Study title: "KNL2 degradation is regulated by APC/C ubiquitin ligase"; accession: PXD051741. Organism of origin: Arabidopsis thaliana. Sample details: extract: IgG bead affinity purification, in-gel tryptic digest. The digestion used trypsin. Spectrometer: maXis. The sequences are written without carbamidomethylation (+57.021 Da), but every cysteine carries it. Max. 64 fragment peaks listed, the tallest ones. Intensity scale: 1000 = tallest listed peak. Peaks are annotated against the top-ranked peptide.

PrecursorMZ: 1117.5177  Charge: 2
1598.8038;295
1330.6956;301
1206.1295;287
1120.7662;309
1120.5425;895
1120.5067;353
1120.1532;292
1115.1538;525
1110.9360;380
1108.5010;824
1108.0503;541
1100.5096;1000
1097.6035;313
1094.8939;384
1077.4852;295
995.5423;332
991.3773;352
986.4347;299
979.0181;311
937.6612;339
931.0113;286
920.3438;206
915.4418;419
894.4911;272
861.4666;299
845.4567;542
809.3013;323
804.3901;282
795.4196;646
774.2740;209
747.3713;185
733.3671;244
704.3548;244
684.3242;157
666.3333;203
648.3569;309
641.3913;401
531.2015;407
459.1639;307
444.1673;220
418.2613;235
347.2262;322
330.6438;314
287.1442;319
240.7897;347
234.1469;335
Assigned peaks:
  234.1469 y2
  347.2262 y3
  418.2613 y4
  648.3569 y6
  795.4196 y7
  894.4911 y8
  995.5423 y9
  444.1673 b4
  531.2015 b5
  920.3438 b8
  991.3773 b9
  774.2740 b7-H2O
  1108.5010 precursor-H2O++
Rank 1: ADEQSTCQAFTTVFETALSK [secure]
PTMs: only the fixed ones
Intensity explained: 28%
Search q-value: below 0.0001
Neutral mass: 2233.021 Da